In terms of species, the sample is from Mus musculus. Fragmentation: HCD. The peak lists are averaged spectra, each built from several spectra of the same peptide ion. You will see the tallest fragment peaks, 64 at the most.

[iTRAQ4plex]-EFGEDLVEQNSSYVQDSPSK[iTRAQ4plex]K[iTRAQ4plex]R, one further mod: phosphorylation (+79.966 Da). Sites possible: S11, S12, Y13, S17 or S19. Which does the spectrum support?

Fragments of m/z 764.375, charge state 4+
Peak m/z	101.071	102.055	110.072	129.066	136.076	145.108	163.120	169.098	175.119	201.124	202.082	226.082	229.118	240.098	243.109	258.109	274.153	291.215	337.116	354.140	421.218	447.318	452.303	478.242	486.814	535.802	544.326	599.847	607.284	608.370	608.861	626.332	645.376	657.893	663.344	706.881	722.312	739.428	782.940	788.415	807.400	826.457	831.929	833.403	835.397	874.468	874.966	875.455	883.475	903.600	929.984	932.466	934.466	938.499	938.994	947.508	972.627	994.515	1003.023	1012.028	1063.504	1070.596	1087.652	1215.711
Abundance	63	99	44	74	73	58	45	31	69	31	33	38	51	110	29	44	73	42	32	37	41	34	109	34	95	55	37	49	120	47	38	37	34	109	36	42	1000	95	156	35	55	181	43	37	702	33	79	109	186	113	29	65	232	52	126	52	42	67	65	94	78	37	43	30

The peptide is [iTRAQ4plex]-EFGEDLVEQNSSYVQDS[Phospho]PSK[iTRAQ4plex]K[iTRAQ4plex]R; the site is S17. Placement on S17 fits y5(2+) at 452.303 and y5 at 903.600; placement on S19 does not. What is seen for y6(2+) at 535.802, y9(2+) at 706.881 and y6 at 1070.596 fits S17 and does not fit Y13. S17 fits y6(2+) at 535.802, y9(2+) at 706.881 and y6 at 1070.596; the alternative, S12, fails to.

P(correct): 99%
Fragment assignments: {"722.312": "b5", "835.397": "b6", "934.466": "b7", "883.475": "y13-98(2+)", "826.457": "y12-98(2+)", "782.940": "y11-98(2+)", "607.284": "b4", "903.600": "y5", "240.098": "int. EQ-18", "657.893": "y9-98(2+)", "452.303": "y5(2+)", "102.055": "imm(E)", "739.428": "y10-98(2+)", "486.814": "y6-98(2+)", "1012.028": "y15-98(2+)", "1063.504": "b8", "274.153": "b1", "136.076": "imm(Y)", "175.119": "y1", "932.466": "y13(2+)", "101.071": "imm(Q)", "145.108": "cleaved tag", "535.802": "y6(2+)", "807.400": "a6", "947.508": "y14-98(2+)", "229.118": "int. DL", "258.109": "int. EQ", "1087.652": "y7-98", "831.929": "y11(2+)", "706.881": "y9(2+)", "972.627": "y6-98", "421.218": "b2", "1070.596": "y6", "544.326": "y7-98(2+)", "788.415": "y10(2+)", "478.242": "b3", "447.318": "y2", "202.082": "int. NS", "201.124": "int. DL-28", "1215.711": "y8-98", "243.109": "int. QN"}